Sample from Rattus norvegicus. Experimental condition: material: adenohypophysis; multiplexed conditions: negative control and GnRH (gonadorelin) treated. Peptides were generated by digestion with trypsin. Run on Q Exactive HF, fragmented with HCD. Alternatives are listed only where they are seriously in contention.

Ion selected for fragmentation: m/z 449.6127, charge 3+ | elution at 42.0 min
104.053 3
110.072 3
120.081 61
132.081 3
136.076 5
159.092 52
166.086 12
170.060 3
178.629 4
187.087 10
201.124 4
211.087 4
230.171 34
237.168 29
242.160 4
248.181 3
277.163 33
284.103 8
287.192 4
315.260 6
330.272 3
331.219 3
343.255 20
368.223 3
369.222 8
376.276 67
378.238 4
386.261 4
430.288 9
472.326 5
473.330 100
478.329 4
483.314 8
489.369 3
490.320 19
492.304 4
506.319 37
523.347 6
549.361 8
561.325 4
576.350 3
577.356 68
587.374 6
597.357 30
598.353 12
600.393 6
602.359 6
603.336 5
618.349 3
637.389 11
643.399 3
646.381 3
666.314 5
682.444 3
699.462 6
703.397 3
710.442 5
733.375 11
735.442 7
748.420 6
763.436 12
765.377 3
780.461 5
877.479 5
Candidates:
- [TMT6plex]-GPVNIFNK[TMT6plex] (0.99)
Modifications: a TMT 6/10/11-plex tag on the N-terminus and a TMT 6/10/11-plex tag on K8
Molecular formula: C57[13C]8H105N13[15N]2O15
Calculated monoisotopic mass: 1345.8124 Da
Mass error: +2.9 ppm
Intensity explained: 29%
Cleavages seen: 6 of 7
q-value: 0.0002
Precursor neutral mass: 1345.816 Da
Assignments: 376.28 -> y1 | 490.32 -> y2 | 637.39 -> y3 | 287.19 -> b1 | 483.31 -> b3 | 597.36 -> b4 | 710.44 -> b5 | 682.44 -> a5 | 120.08 -> imm(F) | 230.17 -> cleaved tag
Further peaks fit a co-eluting peptide: [TMT6plex]-LYAWNPK[TMT6plex]/3 at m/z 450.61, with 473.33 -> y2 | 506.32 -> b2 | 577.36 -> b3 | 587.37 -> y3 | 763.44 -> b4 | 877.48 -> b5